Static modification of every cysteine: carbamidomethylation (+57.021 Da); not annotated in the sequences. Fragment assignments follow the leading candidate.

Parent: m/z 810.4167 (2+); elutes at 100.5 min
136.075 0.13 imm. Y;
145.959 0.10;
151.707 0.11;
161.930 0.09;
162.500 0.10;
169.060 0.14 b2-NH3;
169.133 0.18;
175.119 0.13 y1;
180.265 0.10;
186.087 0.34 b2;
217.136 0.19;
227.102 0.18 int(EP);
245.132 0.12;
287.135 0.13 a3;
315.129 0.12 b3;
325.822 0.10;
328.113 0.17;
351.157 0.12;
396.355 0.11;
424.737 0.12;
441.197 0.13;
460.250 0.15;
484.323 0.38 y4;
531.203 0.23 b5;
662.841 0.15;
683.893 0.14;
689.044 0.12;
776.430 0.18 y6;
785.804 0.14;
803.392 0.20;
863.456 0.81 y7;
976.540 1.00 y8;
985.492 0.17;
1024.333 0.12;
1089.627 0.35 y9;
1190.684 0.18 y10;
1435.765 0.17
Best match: GQEDTILSYEPVIR
How sure: 0.99
Mods: none; Formula: C71H114N18O25; Theoretical neutral mass: 1618.8203 Da; Precursor error: -0.9 ppm; Backbone bonds with an ion: 9 of 13; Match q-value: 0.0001; Protein match: Discs large MAGUK scaffold protein 3 (DLG3, A0A671UMS3); Organism: Sparus aurata

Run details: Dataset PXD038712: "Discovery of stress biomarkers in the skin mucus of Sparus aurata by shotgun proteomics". The sample comes from Sparus aurata. Sample details: material: skin mucus; treatment: hypoxia. The proteins were cleaved with trypsin. Measurements were performed with Q Exactive as the instrument.